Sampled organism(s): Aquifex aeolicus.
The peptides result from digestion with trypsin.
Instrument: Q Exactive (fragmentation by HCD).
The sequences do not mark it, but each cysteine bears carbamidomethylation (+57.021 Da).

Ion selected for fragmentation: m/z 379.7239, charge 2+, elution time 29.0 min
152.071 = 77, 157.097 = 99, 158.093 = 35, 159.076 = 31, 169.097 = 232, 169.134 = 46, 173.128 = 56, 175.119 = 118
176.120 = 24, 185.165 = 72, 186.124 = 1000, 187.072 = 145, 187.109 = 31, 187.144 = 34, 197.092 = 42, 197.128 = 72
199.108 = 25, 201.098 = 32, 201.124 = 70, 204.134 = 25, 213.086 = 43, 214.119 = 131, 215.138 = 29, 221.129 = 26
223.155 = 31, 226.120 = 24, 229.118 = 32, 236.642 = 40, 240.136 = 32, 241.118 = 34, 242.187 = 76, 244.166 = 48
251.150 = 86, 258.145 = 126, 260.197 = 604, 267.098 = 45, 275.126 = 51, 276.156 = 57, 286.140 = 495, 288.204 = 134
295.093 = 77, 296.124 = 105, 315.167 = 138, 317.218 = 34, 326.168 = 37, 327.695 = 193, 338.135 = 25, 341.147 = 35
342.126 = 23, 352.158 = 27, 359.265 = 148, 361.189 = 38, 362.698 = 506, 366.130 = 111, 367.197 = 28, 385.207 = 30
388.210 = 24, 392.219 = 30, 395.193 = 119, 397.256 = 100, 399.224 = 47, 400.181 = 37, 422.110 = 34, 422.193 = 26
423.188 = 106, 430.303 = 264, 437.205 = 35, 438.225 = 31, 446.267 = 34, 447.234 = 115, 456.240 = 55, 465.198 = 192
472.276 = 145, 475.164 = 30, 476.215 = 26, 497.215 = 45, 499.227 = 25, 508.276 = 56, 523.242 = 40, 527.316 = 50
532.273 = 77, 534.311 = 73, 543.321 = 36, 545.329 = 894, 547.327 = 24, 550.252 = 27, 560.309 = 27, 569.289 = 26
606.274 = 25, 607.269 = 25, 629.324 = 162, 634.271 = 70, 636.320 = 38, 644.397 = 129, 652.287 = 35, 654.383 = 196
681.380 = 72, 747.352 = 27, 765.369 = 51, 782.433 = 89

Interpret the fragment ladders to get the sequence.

Converting the precursor at m/z 379.7239 (2+) to neutral mass gives 757.433 Da.

Beginning at water plus a proton (19.018), read the y ions from the C-terminus:
y2 260.197: +241.179 = a gap that may be K + L/I (this step gives no order)
y3 359.265: +99.068 = V
y4 430.303: +71.038 = A
y5 545.329: +115.026 = D
y6 644.397: +99.068 = V
Last y -> MH+ (whole peptide): 114.04 = N

b fragments, read from the N-terminus, starting with one proton (1.007):
b2 214.119: +213.112 = a gap that may be G + R, or N + V (this step gives no order)
b? 400.181: +186.062 = a gap that may be W, or A + D, or E + G (this step gives no order)
Last b -> MH+ - H2O (whole peptide): 340.25 = unidentified residues

The steps fix NVDAV[241.179], where a mass stands for residues that they leave open.

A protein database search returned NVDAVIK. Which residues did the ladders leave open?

IK weighs 241.179, for the gap of 241.179.
Total: 757.433 Da calculated, 757.433 Da from the precursor.

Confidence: confident, 99%
Fragment assignments:
m/z 260.197: y2
m/z 359.265: y3
m/z 430.303: y4
m/z 545.329: y5
m/z 644.397: y6
m/z 214.119: b2
m/z 400.181: b4
m/z 242.187: y2-H2O
m/z 527.316: y5-H2O
m/z 197.092: b2-NH3
m/z 186.124: a2
m/z 286.140: internal-VDA
m/z 385.207: internal-VDAV
m/z 399.224: internal-DAVI